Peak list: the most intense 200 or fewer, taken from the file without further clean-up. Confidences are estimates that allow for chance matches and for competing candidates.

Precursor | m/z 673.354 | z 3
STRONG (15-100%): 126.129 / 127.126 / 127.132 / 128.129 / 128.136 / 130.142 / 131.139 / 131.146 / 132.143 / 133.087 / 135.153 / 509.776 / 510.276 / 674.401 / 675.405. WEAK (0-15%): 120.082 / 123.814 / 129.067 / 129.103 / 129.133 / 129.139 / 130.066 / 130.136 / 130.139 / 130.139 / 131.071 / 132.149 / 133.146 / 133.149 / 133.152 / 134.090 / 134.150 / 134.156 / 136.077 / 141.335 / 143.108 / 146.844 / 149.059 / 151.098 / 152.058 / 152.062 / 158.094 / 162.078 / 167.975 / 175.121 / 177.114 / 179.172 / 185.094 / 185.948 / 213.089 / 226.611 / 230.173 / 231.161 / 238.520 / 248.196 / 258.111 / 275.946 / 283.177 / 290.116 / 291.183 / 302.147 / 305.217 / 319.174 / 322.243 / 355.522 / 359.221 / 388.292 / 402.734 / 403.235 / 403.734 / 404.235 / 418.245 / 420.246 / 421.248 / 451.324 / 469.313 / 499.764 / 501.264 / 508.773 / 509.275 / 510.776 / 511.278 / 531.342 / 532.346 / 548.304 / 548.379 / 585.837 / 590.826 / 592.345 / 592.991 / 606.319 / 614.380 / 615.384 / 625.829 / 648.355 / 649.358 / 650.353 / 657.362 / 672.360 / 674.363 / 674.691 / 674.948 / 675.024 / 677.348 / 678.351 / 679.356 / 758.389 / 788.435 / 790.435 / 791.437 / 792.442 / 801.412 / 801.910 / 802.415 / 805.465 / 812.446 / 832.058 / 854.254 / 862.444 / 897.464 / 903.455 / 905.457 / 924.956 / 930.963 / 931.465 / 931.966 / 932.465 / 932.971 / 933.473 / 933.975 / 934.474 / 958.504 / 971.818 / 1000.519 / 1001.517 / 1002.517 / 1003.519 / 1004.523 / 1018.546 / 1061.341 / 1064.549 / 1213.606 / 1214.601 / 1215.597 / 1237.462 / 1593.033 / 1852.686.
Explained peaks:
175.12: y1
319.17: y3
418.25: y4
648.36: y6
402.73: y7 2+
508.77: y9 2+
420.25: b1
548.30: b3
677.35: b4
790.44: b5
1002.52: b7
1214.60: b9
158.09: y1-NH3
302.15: y3-NH3
499.76: y9-H2O 2+
649.36: a4
305.22: cleaved tag
126.13: reporter ion
127.13: reporter ion
127.13: reporter ion
128.13: reporter ion
128.14: reporter ion
129.13: reporter ion
129.14: reporter ion
130.14: reporter ion
130.14: reporter ion
130.14: reporter ion
130.14: reporter ion
131.14: reporter ion
131.15: reporter ion
132.14: reporter ion
132.15: reporter ion
133.15: reporter ion
133.15: reporter ion
133.15: reporter ion
134.15: reporter ion
134.16: reporter ion
135.15: reporter ion
678.35: b4 M+1
1003.52: b7 M+1
1004.52: b7 M+2
1215.60: b9 M+1
What it could be:
1. (tmtpro)-DGAELPDPDRMVVSGR (confidence 0.99)
Modified residues: a TMTpro tag on the N-terminus
Bond coverage: 10 of 15
Protein match: Cell adhesion molecule 2 (Cadm2, Q8BLQ9)
Residues: 264-279

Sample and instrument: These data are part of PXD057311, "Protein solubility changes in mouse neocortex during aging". The sample originates from Mus musculus. Experimental condition: run type: fraction series; material: neocortex; fraction: basic pH fraction 42. enzyme=trypsin. Spectra from Orbitrap Exploris 480, fragmentation method HCD.